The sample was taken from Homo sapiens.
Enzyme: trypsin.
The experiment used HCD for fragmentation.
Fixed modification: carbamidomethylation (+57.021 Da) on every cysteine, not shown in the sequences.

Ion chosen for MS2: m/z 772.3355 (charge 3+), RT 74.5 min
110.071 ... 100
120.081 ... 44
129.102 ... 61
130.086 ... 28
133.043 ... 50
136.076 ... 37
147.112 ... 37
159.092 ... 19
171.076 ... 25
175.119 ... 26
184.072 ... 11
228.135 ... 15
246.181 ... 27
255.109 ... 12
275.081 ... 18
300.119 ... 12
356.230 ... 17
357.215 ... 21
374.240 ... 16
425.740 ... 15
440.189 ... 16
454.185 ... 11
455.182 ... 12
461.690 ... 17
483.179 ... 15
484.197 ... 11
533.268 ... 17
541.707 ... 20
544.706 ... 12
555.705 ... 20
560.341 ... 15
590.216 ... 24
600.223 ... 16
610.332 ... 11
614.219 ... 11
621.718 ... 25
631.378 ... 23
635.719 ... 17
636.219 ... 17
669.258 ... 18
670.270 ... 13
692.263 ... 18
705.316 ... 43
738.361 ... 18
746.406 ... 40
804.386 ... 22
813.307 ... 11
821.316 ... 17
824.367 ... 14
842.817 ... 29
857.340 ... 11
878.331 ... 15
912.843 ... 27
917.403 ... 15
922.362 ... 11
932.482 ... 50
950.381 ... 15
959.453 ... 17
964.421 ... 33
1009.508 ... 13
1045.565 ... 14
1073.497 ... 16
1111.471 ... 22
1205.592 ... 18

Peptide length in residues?
Number of residues: 19.

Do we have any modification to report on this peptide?
Yes. To be listed: carbamylation on the N-terminus.

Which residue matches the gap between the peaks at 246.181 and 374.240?
A difference of 128.059 is observed; it matches glutamine (Q), residue mass 128.059.

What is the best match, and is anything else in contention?
[+43.0058]-ACAHWSGHCCLWDASVQVK (0.85)

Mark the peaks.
{"H immonium": 110.071, "y1-18": 129.102, "y1-17": 130.086, "C(cam) immonium": 133.043, "y1": 147.112, "W immonium": 159.092, "int. VQ": 228.135, "y2": 246.181, "b2": 275.081, "y3-18": 356.230, "y3-17": 357.215, "y3": 374.240, "a4": 455.182, "b4": 483.179, "b9^2": 555.705, "y5": 560.341, "y6": 631.378, "b10^2": 635.719, "b10^2 isotope": 636.219, "b5": 669.258, "b11^2": 692.263, "y7": 746.406, "b7": 813.307, "b13^2": 842.817, "b14^2": 878.331, "b15-18^2": 912.843, "y8": 932.482, "b8": 950.381, "y9": 1045.565, "y10": 1205.592}

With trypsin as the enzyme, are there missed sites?
Missed sites: 0.